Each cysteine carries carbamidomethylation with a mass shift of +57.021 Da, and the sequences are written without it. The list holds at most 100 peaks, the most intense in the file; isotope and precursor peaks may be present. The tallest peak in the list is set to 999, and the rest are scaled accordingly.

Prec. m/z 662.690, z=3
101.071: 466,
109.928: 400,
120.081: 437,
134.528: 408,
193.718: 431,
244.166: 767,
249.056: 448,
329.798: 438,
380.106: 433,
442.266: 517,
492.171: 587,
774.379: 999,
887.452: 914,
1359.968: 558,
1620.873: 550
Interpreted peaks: y2 +PK 244.17 | y4 +PT 442.27 | y7 +NSM 774.38 | y8 +L 887.45 | Q immonium 101.07
Potential peptides:
- VSDTTLLQQLLNSMPTPK (confidence 0.60)
- none of these (confidence 0.40)

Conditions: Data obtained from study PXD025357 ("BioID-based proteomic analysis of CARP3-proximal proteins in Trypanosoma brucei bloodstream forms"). Source organism: Trypanosoma brucei. Conditions of this sample: material: cells; time: bloodstream form. Digestion: trypsin. Acquisition was done on Q Exactive. Processing: isotope clusters collapsed and converted to charge 1; other peaks left as measured.